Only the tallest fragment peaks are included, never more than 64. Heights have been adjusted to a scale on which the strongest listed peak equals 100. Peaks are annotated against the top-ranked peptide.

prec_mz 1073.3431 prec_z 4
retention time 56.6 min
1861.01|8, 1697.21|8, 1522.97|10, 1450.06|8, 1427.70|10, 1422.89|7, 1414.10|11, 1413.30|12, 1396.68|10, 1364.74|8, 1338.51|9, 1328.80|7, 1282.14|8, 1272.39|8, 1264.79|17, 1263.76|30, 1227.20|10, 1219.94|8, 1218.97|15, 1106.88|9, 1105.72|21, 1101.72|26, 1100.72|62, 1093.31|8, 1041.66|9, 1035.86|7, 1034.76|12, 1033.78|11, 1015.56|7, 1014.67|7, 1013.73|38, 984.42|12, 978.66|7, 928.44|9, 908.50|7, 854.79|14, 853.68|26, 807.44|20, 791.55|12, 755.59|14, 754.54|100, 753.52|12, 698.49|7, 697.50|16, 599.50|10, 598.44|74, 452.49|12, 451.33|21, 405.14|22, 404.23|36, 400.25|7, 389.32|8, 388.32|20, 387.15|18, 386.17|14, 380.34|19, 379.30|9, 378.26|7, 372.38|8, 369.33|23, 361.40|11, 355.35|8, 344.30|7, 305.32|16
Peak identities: nothing assigned
Possible peptides: none found

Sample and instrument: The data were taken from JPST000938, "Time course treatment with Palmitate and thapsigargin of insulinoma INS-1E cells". Taxon: Rattus rattus. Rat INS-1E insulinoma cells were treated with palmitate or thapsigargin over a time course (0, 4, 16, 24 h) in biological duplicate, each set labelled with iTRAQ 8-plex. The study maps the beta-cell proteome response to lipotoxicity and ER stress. The sample: material: INS-1E insulinoma cells; strain: INS-1E. Protease: trypsin. MS/MS on LTQ Orbitrap Velos, fragmentation by CID. Fragment masses are of low resolution, good to about 0.5 m/z.